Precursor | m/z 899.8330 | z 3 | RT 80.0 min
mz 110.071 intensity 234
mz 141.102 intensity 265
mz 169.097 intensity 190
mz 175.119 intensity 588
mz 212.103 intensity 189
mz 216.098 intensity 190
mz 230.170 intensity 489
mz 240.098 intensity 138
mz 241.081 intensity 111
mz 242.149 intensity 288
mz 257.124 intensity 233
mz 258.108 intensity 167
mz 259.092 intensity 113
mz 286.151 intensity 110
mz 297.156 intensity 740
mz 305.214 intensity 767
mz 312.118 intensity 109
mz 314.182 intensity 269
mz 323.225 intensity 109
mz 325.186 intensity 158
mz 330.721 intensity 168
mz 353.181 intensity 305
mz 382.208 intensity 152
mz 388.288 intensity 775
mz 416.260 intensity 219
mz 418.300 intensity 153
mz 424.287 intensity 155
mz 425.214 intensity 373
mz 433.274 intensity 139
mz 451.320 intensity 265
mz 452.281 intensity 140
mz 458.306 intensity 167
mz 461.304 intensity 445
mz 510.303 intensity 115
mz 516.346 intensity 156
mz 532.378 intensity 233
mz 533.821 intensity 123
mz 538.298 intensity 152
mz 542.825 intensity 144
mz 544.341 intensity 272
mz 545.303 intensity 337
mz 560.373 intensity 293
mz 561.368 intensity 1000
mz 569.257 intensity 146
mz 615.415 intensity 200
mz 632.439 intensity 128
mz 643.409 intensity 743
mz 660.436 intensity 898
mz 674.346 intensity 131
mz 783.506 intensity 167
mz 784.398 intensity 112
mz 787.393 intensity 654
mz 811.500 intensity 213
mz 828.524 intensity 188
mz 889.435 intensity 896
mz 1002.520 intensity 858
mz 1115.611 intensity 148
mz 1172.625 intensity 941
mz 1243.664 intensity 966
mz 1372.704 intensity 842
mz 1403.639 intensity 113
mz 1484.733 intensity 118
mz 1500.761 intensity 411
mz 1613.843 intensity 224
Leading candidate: QK[+304.2071]VPAQQLQEAGILSQEELQR
Assignment confidence: very strong, 99%
Other candidates: nothing close
Modified residues: a TMTpro tag on K2 | Theoretical neutral mass: 2696.4782 Da | Precursor mass error: -0.4 ppm | Species: Mus musculus | Neutral mass: 2696.477 Da
Peaks accounted for:
141.102  internal PA-CO
169.097  internal PA
175.119  y1
216.098  internal SQ
240.098  internal QE-H2O
241.081  internal EE-H2O
242.149  internal QL
257.124  internal QQ
258.108  internal QE
259.092  internal EE
286.151  y2-NH3
297.156  internal PAQ
305.214  cleaved tag
330.721  b3++
416.260  y3
425.214  internal PAQQ
532.378  internal K[+304.2071]V
533.821  b7-H2O++
538.298  internal PAQQL
542.825  b7++
544.341  b2-NH3
545.303  y4
561.368  b2
632.439  a3
643.409  b3-NH3
660.436  b3
674.346  y5
784.398  y6-H2O
811.500  b5-NH3
828.524  b5
889.435  y7
1002.520  y8
1115.611  y9
1172.625  y10
1243.664  y11
1372.704  y12
1500.761  y13
1613.843  y14

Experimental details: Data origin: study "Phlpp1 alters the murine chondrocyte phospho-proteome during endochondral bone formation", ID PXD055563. This sample is of Mus musculus origin. Experimental condition: material: chondrocytes; extract: total protein (unenriched); fraction: 07. Digestion: trypsin. Instrument for these spectra: Orbitrap Fusion Lumos.